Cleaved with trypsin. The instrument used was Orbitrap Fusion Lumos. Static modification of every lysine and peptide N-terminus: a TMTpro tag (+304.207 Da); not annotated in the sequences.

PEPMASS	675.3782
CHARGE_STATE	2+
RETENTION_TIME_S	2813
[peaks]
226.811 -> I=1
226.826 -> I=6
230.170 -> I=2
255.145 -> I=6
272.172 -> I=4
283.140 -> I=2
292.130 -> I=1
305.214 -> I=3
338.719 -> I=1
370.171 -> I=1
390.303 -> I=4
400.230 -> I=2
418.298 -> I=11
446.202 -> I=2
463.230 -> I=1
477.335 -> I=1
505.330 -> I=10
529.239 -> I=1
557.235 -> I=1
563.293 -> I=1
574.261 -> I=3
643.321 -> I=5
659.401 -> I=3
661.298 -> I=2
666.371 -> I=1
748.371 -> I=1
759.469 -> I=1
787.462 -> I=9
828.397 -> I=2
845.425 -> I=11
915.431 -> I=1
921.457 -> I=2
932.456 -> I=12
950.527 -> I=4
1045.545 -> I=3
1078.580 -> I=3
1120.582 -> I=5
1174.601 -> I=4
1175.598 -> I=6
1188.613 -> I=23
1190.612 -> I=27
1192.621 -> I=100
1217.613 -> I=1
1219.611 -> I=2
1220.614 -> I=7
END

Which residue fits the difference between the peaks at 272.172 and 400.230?
Gap 128.058: glutamine (Q), residue mass 128.059.

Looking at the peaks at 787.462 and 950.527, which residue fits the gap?
For a gap of 163.065, the match is tyrosine (Y), with residue mass 163.063.

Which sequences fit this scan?
LSPGQYQPR
Match probability: 99%

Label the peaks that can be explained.
255.145: y2-17 | 272.172: y2 | 283.140: PGQ internal | 305.214: whole tag | 370.171: SPGQ internal | 390.303: a1 | 400.230: y3 | 418.298: b1 | 446.202: PGQY internal | 477.335: a2 | 505.330: b2 | 563.293: y4 | 574.261: PGQYQ internal | 659.401: b4 | 666.371: prec-18^2 | 748.371: y6 | 759.469: a5 | 787.462: b5 | 828.397: y7-17 | 845.425: y7 | 915.431: y8-17 | 932.456: y8 | 950.527: b6 | 1078.580: b7

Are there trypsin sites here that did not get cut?
Missed cleavages: none.

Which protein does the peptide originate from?
Chromosome partitioning protein (parB, Q6MGM0), residues 82 to 90.

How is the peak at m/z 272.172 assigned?
The signal at m/z 272.172 corresponds to y2, namely the last 2 residues (PR), charge 1+.

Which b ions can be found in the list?
b1, b2, b4, b5, b6 and b7.